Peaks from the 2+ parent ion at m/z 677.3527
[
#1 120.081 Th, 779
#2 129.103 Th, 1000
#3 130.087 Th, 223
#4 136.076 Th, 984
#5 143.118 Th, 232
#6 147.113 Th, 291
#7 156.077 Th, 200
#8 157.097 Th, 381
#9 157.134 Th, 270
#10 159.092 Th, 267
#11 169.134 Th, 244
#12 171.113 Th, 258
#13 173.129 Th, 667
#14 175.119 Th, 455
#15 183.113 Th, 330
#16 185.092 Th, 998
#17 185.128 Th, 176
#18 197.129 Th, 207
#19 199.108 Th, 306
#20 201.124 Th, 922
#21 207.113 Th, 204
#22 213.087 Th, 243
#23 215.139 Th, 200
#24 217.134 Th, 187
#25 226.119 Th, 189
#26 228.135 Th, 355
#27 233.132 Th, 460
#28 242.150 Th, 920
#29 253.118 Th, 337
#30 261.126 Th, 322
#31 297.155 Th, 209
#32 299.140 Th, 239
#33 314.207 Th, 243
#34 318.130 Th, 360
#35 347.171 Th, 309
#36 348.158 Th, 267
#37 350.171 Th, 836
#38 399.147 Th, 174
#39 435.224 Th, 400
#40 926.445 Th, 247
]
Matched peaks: y(1) (147.113) | y(8) (926.445) | b(2) (228.135) | y(1)-18 (129.103) | y(1)-17 (130.087) | b(3)-18 (297.155) | imm Y (136.076)
Assignment: INSLDSLTEAYK
Probability correct: 0.55
Not ruled out: none

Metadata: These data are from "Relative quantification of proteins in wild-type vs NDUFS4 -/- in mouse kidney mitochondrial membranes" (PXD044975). Organism(s): Mus musculus. Digestion enzyme: trypsin. The instrument was Q Exactive HF, and the fragmentation method was HCD.